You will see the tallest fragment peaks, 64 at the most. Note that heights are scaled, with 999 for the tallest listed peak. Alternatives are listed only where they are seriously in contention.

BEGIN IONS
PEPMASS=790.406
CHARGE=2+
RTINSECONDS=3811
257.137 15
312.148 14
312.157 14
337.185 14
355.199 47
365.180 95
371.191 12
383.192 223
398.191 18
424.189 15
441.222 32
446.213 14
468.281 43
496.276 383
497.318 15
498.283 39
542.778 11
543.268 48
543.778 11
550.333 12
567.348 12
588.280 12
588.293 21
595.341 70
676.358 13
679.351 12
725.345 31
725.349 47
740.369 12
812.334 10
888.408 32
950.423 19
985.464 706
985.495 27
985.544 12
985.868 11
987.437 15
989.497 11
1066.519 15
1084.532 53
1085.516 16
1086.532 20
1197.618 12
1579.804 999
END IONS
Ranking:
#1 LLPGDLSEKFDM(ox)AK (60%)
Observed mass: 1578.797 Da
Peak assignments:
365.180: y_3
1084.532: y_9
542.778: y_9(2+)
496.276: b_5
1066.519: y_9-H2O
725.349: y_13-NH3(2+)
1197.618: b_11-H2O
468.281: a_5
1579.804: p

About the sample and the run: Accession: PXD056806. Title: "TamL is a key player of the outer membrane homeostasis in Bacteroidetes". Biological source: Flavobacterium johnsoniae. Experimental condition: medium: CYE medium. The protease here was trypsin. Data acquired on timsTOF Pro.